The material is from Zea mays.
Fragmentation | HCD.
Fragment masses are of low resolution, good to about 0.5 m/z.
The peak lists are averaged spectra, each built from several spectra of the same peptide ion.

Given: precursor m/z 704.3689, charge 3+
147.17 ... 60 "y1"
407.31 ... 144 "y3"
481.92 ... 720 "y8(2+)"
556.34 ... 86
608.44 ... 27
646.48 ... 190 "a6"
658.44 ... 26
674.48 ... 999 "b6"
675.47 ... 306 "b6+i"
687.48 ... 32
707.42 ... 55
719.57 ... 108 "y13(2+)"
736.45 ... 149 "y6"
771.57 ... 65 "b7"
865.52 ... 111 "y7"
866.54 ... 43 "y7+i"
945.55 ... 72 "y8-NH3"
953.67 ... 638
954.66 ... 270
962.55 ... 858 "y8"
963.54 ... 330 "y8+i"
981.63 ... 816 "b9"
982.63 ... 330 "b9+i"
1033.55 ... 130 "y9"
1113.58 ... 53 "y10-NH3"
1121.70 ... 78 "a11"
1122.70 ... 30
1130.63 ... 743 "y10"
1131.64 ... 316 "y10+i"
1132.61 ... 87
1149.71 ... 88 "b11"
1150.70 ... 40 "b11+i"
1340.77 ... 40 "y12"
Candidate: RPLGSYPPLPAPENNTPYK (confidence 99%)
Molecular formula: C97H147N25O28
Theoretical neutral mass: 2110.0847 Da
Backbone bonds with an ion: 9 of 18